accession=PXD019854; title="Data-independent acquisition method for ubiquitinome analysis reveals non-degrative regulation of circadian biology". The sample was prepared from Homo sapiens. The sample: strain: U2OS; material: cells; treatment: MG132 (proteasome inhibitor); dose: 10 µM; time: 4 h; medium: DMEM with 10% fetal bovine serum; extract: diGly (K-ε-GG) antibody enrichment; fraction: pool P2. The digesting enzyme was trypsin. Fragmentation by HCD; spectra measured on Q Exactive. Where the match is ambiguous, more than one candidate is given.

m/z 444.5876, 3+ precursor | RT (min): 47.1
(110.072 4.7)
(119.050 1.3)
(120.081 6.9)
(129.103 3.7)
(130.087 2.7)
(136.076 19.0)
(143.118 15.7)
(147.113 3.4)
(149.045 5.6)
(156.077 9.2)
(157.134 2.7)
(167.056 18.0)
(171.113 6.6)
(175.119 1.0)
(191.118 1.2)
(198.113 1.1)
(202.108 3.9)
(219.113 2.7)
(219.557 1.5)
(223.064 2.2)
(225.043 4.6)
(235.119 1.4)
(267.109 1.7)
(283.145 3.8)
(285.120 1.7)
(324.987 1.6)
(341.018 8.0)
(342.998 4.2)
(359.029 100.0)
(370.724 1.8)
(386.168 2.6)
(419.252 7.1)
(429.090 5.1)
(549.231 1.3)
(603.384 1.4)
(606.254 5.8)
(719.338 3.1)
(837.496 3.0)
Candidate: YFALPHK[+114.0429]ITK
Confidence: 90%
Chemical formula: C64H98N16O15; Calculated monoisotopic mass: 1330.7398 Da; Error: +0.9 ppm; Matched intensity: 21%; Backbone bonds with an ion: 4 of 9; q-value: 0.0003; Protein's organism: Homo sapiens; Neutral mass: 1330.741 Da; Residues the ladder does not order: Y1-L4, K7-T9
Identified fragments:
147.113 → y1 +K
603.384 → y4 +K[+114.0429]IT
370.724 → y5++ +H
837.496 → y6 +P
419.252 → y6++
129.103 → y1-H2O
130.087 → y1-NH3
283.145 → a2
110.072 → immonium H
120.081 → immonium F
136.076 → immonium Y